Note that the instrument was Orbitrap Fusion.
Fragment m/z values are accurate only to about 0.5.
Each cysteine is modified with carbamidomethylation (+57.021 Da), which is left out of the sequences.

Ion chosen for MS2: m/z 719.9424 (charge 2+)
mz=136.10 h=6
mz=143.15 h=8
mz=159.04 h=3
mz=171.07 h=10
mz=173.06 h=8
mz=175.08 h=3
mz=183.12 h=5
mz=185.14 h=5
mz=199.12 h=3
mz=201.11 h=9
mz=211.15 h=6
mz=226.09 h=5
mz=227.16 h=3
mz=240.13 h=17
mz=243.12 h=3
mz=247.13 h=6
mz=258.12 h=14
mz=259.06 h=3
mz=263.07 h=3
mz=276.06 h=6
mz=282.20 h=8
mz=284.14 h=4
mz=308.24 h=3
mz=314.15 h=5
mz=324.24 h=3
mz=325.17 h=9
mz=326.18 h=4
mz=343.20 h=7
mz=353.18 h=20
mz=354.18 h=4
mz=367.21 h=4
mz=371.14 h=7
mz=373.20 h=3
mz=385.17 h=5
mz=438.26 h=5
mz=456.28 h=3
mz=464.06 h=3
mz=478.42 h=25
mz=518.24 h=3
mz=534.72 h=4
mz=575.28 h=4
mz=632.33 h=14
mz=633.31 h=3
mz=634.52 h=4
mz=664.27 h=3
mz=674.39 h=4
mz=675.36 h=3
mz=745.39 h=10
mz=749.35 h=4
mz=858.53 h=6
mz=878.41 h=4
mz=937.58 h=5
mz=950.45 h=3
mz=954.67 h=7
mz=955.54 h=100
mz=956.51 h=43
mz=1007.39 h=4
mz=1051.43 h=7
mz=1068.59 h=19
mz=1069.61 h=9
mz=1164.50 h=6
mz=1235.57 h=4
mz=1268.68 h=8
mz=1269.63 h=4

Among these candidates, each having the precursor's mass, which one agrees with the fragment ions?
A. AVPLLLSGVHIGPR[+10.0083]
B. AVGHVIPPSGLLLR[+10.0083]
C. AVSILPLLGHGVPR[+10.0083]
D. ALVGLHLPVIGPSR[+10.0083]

Selected: C, AVSILPLLGHGVPR[+10.0083].

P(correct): 0.99
Explained peaks:
* 955.54 = y9
* 956.51 = y9 isotope
* 478.42 = y9++
* 353.18 = b4-H2O
* 1068.59 = y10
* 240.13 = b3-H2O
* 632.33 = y6
* 258.12 = b3
* 171.07 = b2
* 745.39 = y7
* 1069.61 = y10 isotope
* 282.20 = y2
* 143.15 = a2
* 1268.68 = y12
* 371.14 = b4
* 343.20 = a4
* 858.53 = y8
* 185.14 = y1
* 937.58 = y9-H2O
* 438.26 = y4
* 575.28 = y5
* 1269.63 = y12 isotope
* 633.31 = y6 isotope
* 373.20 = y7++
* 456.28 = a5